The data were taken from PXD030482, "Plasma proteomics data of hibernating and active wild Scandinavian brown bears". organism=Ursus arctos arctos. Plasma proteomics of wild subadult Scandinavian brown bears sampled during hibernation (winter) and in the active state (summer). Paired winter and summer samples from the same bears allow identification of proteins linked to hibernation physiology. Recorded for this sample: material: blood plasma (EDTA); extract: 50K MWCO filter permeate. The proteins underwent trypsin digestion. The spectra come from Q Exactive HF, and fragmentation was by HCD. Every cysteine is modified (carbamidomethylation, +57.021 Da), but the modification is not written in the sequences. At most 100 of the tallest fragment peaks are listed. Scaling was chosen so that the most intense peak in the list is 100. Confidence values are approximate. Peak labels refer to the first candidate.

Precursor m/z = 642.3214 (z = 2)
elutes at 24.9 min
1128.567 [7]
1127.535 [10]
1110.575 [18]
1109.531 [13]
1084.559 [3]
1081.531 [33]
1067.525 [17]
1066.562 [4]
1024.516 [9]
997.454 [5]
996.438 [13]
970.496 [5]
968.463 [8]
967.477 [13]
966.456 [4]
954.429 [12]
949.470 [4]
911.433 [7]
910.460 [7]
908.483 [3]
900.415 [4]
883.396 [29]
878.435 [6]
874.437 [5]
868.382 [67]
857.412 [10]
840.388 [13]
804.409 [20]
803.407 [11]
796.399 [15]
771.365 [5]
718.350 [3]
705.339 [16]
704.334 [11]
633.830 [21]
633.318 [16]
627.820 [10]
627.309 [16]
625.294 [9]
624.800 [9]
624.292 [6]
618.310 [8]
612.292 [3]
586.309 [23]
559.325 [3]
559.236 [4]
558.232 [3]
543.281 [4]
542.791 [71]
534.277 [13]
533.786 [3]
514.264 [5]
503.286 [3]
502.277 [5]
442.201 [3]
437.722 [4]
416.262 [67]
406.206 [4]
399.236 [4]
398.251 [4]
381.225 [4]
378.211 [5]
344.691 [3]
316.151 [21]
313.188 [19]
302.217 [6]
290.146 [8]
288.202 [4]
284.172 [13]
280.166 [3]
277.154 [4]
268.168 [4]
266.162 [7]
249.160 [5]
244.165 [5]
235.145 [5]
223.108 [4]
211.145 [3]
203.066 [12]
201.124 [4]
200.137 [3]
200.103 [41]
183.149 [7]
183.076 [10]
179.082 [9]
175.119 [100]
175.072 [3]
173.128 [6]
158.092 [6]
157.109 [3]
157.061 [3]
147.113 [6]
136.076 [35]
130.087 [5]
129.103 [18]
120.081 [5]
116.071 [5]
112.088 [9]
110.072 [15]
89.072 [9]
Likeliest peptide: none found
Observed mass: 1282.628 Da